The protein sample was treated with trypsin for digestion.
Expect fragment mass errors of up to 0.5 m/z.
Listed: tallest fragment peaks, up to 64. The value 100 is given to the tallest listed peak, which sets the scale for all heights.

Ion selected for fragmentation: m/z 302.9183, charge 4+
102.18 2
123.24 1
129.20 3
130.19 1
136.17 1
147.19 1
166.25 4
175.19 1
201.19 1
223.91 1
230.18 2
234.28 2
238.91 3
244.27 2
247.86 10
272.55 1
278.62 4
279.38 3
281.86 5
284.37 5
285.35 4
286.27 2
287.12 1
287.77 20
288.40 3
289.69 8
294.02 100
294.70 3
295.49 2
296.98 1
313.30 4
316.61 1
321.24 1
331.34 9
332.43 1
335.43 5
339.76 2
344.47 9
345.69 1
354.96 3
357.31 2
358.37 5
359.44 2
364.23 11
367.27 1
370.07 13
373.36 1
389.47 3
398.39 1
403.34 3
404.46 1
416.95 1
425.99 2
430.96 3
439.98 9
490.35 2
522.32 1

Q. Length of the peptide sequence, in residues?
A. Length: 10 residues.

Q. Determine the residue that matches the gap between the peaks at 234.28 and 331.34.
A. Between the peaks lies a gap of 97.06, matching proline (P), for which the residue mass is 97.05.

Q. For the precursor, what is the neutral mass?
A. The neutral mass is 1207.644 Da, from (m/z − 1.00728) × 4.

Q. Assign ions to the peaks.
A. 234.28 y_2 | 287.77 y_5^2+ | 331.34 y_3 | 344.47 y_6^2+ | 370.07 y_9^3+ | 439.98 b_7^2+ | 490.35 y_8^2+

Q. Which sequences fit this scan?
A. TKEYLKDPSK
Assignment confidence: firm

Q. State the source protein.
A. 60S acidic ribosomal protein P0 (CGI_10010682, K1QWX2), residues 265 to 274; number of other genes with the same peptide: 1.

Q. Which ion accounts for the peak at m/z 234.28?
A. The peak at m/z 234.28 is the ion y_2, which here means the last 2 residues (SK), charge 1+.